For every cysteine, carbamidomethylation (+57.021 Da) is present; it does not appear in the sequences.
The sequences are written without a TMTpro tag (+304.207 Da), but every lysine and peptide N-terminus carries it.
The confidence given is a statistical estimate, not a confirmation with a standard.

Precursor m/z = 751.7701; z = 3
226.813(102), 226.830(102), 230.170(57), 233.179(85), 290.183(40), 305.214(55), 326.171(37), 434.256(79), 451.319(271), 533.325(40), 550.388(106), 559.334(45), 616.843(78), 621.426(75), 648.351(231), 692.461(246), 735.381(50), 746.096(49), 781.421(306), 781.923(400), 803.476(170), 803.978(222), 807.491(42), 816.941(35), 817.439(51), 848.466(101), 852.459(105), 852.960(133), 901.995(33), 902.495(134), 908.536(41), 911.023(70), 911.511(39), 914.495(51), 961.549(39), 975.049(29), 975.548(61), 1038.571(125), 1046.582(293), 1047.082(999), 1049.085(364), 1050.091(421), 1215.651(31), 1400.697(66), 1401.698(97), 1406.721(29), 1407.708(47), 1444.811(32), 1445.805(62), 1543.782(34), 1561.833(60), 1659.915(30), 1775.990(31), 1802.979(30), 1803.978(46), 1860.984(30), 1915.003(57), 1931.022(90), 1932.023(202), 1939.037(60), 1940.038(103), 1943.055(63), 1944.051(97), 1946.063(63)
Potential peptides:
  EVDSIIRDLTDAAVK (99%)
Molecular formula: C86[13C]14H171N21[15N]4O32; Monoisotopic mass: 2252.2873 Da; Precursor error: +0.5 ppm; Share of listed intensity explained: 43%; Observed mass: 2252.288 Da
Labelled peaks:
- 305.214: whole tag
- 434.256: b1
- 451.319: y1
- 533.325: b2
- 550.388: y2
- 559.334: b7²⁺
- 616.843: b8²⁺
- 621.426: y3
- 648.351: b3
- 692.461: y4
- 735.381: b4
- 746.096: parent-NH3³⁺
- 781.421: b11²⁺
- 781.923: b11²⁺+i
- 803.476: y12²⁺
- 803.978: y12²⁺+i
- 807.491: y5
- 816.941: b12²⁺
- 817.439: b12²⁺+i
- 848.466: b5
- 852.459: b13²⁺
- 852.960: b13²⁺+i
- 901.995: b14²⁺
- 908.536: y6
- 961.549: b6
- 1215.651: b8-NH3
- 1561.833: b11
- 1802.979: b14
- 1803.978: b14+i

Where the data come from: Proteins were subjected to digestion with trypsin. MS used: Orbitrap Fusion Lumos.